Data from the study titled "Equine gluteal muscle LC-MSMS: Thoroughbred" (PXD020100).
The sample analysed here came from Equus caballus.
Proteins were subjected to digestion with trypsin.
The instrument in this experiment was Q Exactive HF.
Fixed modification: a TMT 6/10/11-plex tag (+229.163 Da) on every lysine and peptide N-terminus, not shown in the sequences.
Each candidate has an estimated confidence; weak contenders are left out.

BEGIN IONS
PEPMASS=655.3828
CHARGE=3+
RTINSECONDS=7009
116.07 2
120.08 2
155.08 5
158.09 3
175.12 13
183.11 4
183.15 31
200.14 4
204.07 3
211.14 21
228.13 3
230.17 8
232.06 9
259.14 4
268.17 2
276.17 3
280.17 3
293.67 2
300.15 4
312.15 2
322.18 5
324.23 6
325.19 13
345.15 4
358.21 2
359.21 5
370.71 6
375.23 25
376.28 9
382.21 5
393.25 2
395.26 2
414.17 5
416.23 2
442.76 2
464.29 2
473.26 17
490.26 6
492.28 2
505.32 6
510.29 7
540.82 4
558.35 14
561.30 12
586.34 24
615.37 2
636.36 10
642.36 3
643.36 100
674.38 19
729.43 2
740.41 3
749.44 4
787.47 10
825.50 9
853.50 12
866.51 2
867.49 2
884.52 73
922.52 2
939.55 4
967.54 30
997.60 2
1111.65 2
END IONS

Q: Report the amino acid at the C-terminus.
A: Arginine [R].

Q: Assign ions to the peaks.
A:
| m/z | ion |
|---|---|
| 155.08 | internal GP |
| 158.09 | y1-NH3+ |
| 175.12 | y1+ |
| 183.15 | internal PL-CO |
| 200.14 | internal LN-CO |
| 211.14 | internal PL |
| 228.13 | internal LN |
| 230.17 | whole tag |
| 259.14 | y2-NH3+ |
| 268.17 | internal LGP |
| 276.17 | y2+ |
| 300.15 | internal LAD |
| 324.23 | internal IPL |
| 325.19 | internal PLN |
| 358.21 | y3-NH3+ |
| 359.21 | b1+ |
| 375.23 | y3+ |
| 382.21 | internal GPLN |
| 395.26 | internal PLLA |
| 416.23 | b2+ |
| 442.76 | y8++ |
| 473.26 | b3+ |
| 490.26 | y4+ |
| 510.29 | internal PLLAD |
| 558.35 | a4+ |
| 561.30 | y5+ |
| 586.34 | b4+ |
| 615.37 | a5+ |
| 643.36 | b5+ |
| 674.38 | y6+ |
| 740.41 | b6+ |
| 787.47 | y7+ |
| 825.50 | a7+ |
| 853.50 | b7+ |
| 866.51 | y8-H2O+ |
| 867.49 | y8-NH3+ |
| 884.52 | y8+ |
| 939.55 | a8+ |
| 967.54 | b8+ |
| 997.60 | y9+ |
| 1111.65 | y10+ |

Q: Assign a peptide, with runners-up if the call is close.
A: EGGLGPLNIPLLADVTR [99%]

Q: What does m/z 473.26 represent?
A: The signal at m/z 473.26 corresponds to b3+, namely the first 3 residues (EGG), charge 1+.